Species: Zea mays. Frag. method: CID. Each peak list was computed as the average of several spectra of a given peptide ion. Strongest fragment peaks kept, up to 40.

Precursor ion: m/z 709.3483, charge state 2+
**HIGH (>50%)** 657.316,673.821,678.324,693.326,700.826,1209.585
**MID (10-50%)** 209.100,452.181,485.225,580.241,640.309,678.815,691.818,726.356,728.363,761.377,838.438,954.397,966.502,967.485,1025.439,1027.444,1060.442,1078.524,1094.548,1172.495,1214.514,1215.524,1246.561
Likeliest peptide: AHDQQLTC(cam)AFVK, probability 99%
Chemical formula: C61H96N18O19S; Intensity explained: 56%; Backbone bonds with an ion: 9 of 11
Fragment ions:
- 209.10: b2
- 452.18: b4
- 485.23: int. DQQL
- 580.24: b5
- 673.82: y11^2
- 693.33: b6
- 700.83: precursor-NH3^2
- 838.44: y7
- 954.40: b8
- 966.50: y8
- 1025.44: b9
- 1094.55: y9
- 1172.50: b10
- 1209.59: y10